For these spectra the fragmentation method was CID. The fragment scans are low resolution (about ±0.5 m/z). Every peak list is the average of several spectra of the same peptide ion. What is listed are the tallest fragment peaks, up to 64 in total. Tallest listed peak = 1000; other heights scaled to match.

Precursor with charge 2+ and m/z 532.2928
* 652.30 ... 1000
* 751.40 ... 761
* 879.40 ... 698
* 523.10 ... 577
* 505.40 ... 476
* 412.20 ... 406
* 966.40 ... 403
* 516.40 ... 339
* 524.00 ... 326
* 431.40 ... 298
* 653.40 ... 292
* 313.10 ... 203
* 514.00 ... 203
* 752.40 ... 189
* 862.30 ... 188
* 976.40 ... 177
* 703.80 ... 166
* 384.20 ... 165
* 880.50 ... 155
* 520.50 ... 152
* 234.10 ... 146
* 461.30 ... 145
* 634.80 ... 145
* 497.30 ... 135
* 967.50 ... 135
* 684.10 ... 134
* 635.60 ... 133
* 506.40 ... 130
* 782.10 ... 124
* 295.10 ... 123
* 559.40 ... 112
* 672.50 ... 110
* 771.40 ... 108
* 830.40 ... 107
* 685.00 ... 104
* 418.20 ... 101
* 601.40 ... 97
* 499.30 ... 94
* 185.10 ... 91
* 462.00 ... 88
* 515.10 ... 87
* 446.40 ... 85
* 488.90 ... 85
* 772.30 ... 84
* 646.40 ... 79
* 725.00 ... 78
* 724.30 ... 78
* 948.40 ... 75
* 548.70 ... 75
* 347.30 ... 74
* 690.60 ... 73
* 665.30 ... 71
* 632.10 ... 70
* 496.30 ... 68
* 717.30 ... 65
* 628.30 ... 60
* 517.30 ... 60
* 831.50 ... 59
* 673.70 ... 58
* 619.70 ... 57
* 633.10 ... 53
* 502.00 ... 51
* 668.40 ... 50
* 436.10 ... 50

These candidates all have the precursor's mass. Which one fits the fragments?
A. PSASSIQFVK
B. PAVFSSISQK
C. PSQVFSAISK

C
For the b and y ions, the match counts are 4 for A, 2 for B and 15 for C.

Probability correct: 0.99
Labelled peaks: 185.10 [b2]; 234.10 [y2]; 295.10 [b3-H2O]; 313.10 [b3]; 347.30 [y3]; 384.20 [a4]; 412.20 [b4]; 418.20 [y4]; 505.40 [y5]; 506.40 [y5 M+1]; 523.10 [parent-H2O++]; 628.30 [b6-H2O]; 646.40 [b6]; 652.30 [y6]; 653.40 [y6 M+1]; 717.30 [b7]; 751.40 [y7]; 752.40 [y7 M+1]; 830.40 [b8]; 831.50 [b8 M+1]; 879.40 [y8]; 880.50 [y8 M+1]; 948.40 [y9-H2O]; 966.40 [y9]; 967.50 [y9 M+1]